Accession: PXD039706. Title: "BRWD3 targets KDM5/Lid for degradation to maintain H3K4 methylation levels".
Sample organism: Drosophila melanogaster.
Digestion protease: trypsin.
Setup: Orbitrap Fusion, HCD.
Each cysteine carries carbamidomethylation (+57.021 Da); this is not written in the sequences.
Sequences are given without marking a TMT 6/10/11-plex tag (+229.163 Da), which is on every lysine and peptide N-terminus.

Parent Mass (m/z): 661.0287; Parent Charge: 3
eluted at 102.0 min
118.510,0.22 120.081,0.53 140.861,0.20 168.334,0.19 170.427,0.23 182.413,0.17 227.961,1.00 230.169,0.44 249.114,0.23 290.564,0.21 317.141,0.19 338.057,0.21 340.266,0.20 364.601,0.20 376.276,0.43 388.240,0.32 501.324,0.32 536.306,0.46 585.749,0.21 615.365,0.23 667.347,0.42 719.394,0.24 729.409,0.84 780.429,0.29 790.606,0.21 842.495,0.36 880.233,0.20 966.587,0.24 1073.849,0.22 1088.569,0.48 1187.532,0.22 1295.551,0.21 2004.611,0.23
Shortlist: {"ASLNNLMDILMCK": 0.99}
Modifications: only the fixed ones
Share of listed intensity explained: 44%
Backbone bonds with an ion: 10 of 12
Observed mass: 1980.064 Da
Stretches of unproven order: A1-S2, M7-D8
Labelled peaks:
m/z 376.28: y1+
m/z 536.31: y2+
m/z 667.35: y3+
m/z 780.43: y4+
m/z 388.24: b2+
m/z 501.32: b3+
m/z 615.37: b4+
m/z 729.41: b5+
m/z 842.50: b6+
m/z 1088.57: b8+
m/z 230.17: cleaved tag